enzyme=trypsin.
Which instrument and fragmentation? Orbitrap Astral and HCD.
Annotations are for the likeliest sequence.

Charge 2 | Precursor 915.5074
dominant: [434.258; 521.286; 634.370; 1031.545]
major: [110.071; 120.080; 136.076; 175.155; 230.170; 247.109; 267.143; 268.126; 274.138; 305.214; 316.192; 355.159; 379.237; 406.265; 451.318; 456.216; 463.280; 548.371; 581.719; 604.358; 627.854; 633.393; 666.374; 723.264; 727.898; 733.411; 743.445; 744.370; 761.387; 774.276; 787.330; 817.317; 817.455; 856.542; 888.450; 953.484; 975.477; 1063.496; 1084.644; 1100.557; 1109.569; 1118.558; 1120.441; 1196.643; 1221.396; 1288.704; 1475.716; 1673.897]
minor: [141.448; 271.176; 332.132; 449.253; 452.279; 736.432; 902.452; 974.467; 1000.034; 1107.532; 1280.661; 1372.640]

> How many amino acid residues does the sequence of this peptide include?
Its length is 10 residues.

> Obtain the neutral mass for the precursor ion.
Multiplying (m/z − 1.00728) by 2 gives a neutral mass of 1829.000 Da.

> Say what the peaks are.
136.08 (imm(Y)), 305.21 (tag ion), 434.26 (b1), 451.32 (y1), 521.29 (b2), 634.37 (b3), 1196.64 (y7)

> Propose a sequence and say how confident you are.
(+304.21)-ESIPEDLYQK(+304.21), probability 0.95

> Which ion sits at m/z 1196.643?
The ion y7 gives the peak at m/z 1196.643; it corresponds to the last 7 residues (PEDLYQK), charge 1+.

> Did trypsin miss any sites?
Missed sites: 0.

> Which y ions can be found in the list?
y1 and y7.